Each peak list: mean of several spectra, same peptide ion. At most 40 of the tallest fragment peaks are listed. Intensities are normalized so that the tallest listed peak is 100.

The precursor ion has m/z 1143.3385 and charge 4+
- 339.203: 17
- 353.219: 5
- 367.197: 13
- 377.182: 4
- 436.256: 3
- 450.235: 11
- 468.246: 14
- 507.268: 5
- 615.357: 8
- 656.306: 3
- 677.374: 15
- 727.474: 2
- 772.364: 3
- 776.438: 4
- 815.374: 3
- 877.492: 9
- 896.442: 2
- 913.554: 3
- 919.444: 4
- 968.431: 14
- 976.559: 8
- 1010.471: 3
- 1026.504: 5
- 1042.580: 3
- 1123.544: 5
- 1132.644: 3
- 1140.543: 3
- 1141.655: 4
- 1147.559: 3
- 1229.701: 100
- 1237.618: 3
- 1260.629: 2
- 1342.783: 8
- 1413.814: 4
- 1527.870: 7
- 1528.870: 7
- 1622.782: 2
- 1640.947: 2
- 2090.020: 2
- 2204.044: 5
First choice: Q(-17.03)GVVTDN(+0.98)GNVILDVHGMEILDPIAMENAINAIPGVVTVGLFANR (confidence 0.75) / Q(-17.03)GVVTDNGN(+0.98)VILDVHGMEILDPIAMENAINAIPGVVTVGLFANR (confidence 0.15)
The peaks do not settle the modification site.
Protein match: Ribose-5-phosphate isomerase A (rpiA, P0A7Z0)
Position in protein: 158-201
Species: Escherichia coli
Annotation under the best match: 339.203 -> a4, 353.219 -> internal-PGVV, 367.197 -> b4, 450.235 -> b5-18, 468.246 -> b5, 507.268 -> y4, 615.357 -> y12^2+, 656.306 -> internal-PIAMEN, 677.374 -> y6, 776.438 -> y7, 877.492 -> y8, 968.431 -> b10, 976.559 -> y9, 1132.644 -> y11, 1229.701 -> y12, 1342.783 -> y13, 1413.814 -> y14, 1527.870 -> y15, 1528.870 -> y15 M+1, 1640.947 -> y16, 2204.044 -> b21

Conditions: In terms of species, the sample is from Escherichia coli. For these spectra the fragmentation method was HCD.